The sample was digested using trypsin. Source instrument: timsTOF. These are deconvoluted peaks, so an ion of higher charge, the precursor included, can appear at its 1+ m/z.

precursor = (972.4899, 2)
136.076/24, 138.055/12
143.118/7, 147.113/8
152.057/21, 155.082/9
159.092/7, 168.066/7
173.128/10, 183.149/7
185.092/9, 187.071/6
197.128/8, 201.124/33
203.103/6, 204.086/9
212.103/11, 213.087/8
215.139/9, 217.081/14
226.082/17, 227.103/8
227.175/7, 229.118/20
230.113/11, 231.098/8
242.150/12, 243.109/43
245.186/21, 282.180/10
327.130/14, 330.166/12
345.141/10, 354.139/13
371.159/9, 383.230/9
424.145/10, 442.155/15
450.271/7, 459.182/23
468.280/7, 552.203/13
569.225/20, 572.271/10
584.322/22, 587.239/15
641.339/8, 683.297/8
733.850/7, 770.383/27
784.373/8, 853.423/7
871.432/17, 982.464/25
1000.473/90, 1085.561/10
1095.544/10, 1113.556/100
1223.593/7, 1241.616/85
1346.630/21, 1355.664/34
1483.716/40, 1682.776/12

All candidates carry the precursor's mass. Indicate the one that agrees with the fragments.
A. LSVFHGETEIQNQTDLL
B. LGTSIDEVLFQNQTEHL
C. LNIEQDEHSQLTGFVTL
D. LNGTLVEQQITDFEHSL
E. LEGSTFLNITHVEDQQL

A, LSVFHGETEIQNQTDLL. Compare the matched b and y ions: 11 for A, 0 for B, 0 for C, 1 for D and 0 for E.

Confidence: 99%
Fragment assignments: a(2) (173.128), internal-GE (187.071), b(2) (201.124), internal-ET-CO (203.103), internal-QT-H2O (212.103), internal-ET-H2O (213.087), internal-TD (217.081), y(2)-H2O (227.175), internal-DL (229.118), internal-QT (230.113), internal-ET (231.098), internal-IQ (242.150), internal-QN (243.109), y(2) (245.186), b(3)-H2O (282.180), internal-QTD-H2O (327.130), internal-TDL (330.166), internal-QTD (345.141), internal-NQTD (459.182), b(5) (584.322), b(6) (641.339), b(13)-NH3^2+ (733.850), b(7) (770.383), b(14)-NH3^2+ (784.373), b(8)-H2O (853.423), b(8) (871.432), b(9)-H2O (982.464), b(9) (1000.473), a(10) (1085.561), b(10)-H2O (1095.544), b(10) (1113.556), b(11) (1241.616), b(12) (1355.664), b(13) (1483.716), b(15)-NH3 (1682.776)